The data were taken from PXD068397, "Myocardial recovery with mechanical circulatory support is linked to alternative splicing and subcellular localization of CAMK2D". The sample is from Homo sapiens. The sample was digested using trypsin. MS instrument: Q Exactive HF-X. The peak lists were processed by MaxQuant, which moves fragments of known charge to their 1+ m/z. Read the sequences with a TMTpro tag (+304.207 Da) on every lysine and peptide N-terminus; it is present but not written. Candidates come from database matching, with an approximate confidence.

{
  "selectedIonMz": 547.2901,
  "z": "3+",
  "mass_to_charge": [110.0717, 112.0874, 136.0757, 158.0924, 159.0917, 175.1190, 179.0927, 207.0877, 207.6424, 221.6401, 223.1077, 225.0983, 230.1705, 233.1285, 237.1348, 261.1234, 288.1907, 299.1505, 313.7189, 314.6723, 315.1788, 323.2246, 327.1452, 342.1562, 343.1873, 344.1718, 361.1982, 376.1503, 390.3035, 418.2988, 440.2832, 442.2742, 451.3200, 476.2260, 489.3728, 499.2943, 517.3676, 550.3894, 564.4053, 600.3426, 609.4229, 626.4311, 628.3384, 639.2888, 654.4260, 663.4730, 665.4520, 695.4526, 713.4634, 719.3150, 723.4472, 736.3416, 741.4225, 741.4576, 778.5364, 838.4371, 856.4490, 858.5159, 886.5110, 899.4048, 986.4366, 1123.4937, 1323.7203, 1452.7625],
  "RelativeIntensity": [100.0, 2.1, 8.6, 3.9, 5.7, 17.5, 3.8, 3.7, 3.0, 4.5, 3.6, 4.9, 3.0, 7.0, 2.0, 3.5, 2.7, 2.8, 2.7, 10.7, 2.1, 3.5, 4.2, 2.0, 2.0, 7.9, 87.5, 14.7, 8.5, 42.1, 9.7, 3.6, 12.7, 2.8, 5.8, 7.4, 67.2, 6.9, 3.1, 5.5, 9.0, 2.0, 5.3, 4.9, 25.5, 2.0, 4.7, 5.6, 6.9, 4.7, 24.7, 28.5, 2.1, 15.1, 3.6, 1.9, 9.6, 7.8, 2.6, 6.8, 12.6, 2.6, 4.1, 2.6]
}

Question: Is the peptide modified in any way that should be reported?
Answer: The answer is no.

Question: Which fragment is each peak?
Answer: 175.1190: y1, 361.1982: y2, 476.2260: y3, 639.2888: y4, 736.3416: y5, 899.4048: y6, 986.4366: y7, 1123.4937: y8, 418.2988: b1, 517.3676: b2, 654.4260: b3, 741.4576: b4, 158.0924: y1-17, 343.1873: y2-18, 344.1718: y2-17, 719.3150: y5-17, 723.4472: b4-18, 886.5110: b5-18, 390.3035: a1, 489.3728: a2, 626.4311: a3, 713.4634: a4, 207.0877: internal HS-18, 225.0983: internal HS, 233.1285: internal YP-28, 237.1348: internal VH, 261.1234: internal YP, 376.1503: internal PYD, 110.0717: imm. H, 112.0874: imm. R-17, 136.0757: imm. Y, 159.0917: imm. W

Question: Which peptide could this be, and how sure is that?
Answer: LVHSYPYDWR (confidence 99%)

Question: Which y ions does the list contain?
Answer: y1, y2, y3, y4, y5, y6, y7 and y8.